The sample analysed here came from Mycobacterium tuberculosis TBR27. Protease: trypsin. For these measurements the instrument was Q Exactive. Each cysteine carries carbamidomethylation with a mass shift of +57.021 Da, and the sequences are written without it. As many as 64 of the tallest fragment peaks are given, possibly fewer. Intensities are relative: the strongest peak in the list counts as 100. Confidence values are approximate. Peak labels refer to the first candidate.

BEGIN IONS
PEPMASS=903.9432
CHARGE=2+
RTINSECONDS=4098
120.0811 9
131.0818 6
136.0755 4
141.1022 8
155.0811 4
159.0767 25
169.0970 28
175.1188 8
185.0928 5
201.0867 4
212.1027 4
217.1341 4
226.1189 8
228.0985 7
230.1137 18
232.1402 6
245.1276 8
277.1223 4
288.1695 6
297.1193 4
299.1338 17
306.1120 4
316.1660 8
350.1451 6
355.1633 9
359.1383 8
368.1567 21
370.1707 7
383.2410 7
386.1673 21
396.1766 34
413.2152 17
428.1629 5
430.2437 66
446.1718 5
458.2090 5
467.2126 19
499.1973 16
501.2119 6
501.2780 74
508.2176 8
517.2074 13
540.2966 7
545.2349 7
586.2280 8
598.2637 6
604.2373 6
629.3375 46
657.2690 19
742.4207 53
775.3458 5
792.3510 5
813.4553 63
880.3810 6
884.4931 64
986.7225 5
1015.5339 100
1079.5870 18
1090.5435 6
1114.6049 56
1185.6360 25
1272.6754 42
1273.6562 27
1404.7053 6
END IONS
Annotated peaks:
y1 +R 175.1188
y2 +G 232.1402
y4 +PT 430.2437
y5 +A 501.2780
y6 +Q 629.3375
y7 +I 742.4207
y8 +A 813.4553
y9 +A 884.4931
y10 +M 1015.5339
y11 +V 1114.6049
y12 +A 1185.6360
y13 +S 1272.6754
b2 +SA 159.0767
b3 +A 230.1137
b9 792.3510
y4-NH3 413.2152
b3-H2O 212.1027
b4-H2O 299.1338
b5-H2O 386.1673
b6-H2O 517.2074
b7-H2O 604.2373
a2 131.0818
int(AP-CO) 141.1022
int(AP) 169.0970
int(SSM) 306.1120
ID: SAASSMSAVMAAIQAPTGR [99%]
Modifications: none | Molecular formula: C73H127N23O26S2 | Precursor error: -2.5 ppm | Bond coverage: 14 of 18 | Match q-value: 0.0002 | Measured neutral mass: 1805.872 Da | Residues the ladder does not order: S1-A2, S4-M6, P16-T17